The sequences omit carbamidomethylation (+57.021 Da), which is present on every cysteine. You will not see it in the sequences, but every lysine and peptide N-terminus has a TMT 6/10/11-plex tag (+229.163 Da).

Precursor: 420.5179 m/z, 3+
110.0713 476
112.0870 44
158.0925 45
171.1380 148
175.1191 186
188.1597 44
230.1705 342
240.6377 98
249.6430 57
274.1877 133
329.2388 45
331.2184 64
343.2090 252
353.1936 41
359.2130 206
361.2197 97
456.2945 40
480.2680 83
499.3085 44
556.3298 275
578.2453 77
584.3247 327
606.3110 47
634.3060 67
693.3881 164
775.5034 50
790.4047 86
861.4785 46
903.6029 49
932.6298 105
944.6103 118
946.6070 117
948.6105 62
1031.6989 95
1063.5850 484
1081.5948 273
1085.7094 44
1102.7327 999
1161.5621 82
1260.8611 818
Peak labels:
175.1191	y1 +R
274.1877	y2 +V
578.2453	y4 +HS(+79.97)
359.2130	b1 +E
158.0925	y1-NH3
343.2090	y3-H3PO4
480.2680	y4-H3PO4
240.6377	y4-H3PO4++
584.3247	b4-H3PO4
331.2184	a1
110.0713	imm H
112.0870	imm R-NH3
230.1705	intact tag
ID: EVS(+79.97)GHS(+79.97)VR
Probability: 0.99
Calculated monoisotopic mass: 1258.5311 Da
Mass error: +0.6 ppm
Intensity explained: 34%
From protein: SAFB-like transcription modulator (SLTM, Q9NWH9)
Location: 907-914
Organism: Homo sapiens
Observed mass: 1258.532 Da
Order not fixed by the main ion series: V2-G4, H5-S6

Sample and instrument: Source organism: Homo sapiens. Sample details: strain: SPC2 induced pluripotent stem cell line; material: iPSC-derived alveolar epithelial type 2 cells; time: day 113 of differentiation; medium: CK+DCI medium, 3D Matrigel alveolospheres. The digesting enzyme was trypsin. Spectra were acquired on Q Exactive HF-X. Processing: isotope clusters collapsed and converted to charge 1; other peaks left as measured.